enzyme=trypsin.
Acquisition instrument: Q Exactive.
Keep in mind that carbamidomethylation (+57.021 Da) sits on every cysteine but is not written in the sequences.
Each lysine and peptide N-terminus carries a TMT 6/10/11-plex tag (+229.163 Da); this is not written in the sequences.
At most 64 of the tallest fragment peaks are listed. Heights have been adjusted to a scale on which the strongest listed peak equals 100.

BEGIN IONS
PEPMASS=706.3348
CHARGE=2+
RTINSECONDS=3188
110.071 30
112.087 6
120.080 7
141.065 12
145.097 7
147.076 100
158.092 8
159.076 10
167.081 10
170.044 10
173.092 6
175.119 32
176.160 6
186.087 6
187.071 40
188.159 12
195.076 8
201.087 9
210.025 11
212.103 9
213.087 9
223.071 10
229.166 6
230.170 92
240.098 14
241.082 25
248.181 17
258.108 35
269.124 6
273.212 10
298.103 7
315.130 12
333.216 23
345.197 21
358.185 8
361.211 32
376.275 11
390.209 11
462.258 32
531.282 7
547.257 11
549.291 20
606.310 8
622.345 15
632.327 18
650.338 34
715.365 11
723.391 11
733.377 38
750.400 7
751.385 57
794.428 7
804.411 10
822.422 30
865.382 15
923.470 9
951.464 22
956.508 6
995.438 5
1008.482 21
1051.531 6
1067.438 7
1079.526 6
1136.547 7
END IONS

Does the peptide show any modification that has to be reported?
No modification to report.

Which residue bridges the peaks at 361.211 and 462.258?
Between the peaks lies a gap of 101.047, matching threonine (T), for which the residue mass is 101.048.

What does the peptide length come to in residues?
It contains 12 residues.

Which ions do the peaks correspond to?
145.097	TA-CO internal
147.076	y1
159.076	EG-CO internal
173.092	TA internal
186.087	GAG internal
187.071	EG internal
201.087	AE internal
230.170	whole tag
258.108	y2-H2O
315.130	y3-H2O
333.216	a1
361.211	b1
462.258	b2
531.282	b3-H2O
549.291	b3
622.345	a4
632.327	b4-H2O
650.338	b4
723.391	a5
733.377	b5-H2O
751.385	b5
794.428	a6
804.411	b6-H2O
822.422	b6
923.470	a7
951.464	b7
1008.482	b8
1051.531	a9
1079.526	b9
1136.547	b10

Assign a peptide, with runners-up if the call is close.
MTSTTAEGAGEQ, very high

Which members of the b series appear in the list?
b1, b2, b3, b4, b5, b6, b7, b8, b9 and b10.

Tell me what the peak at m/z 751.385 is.
m/z 751.385 is labelled b5, which refers to the first 5 residues (MTSTT), charge 1+.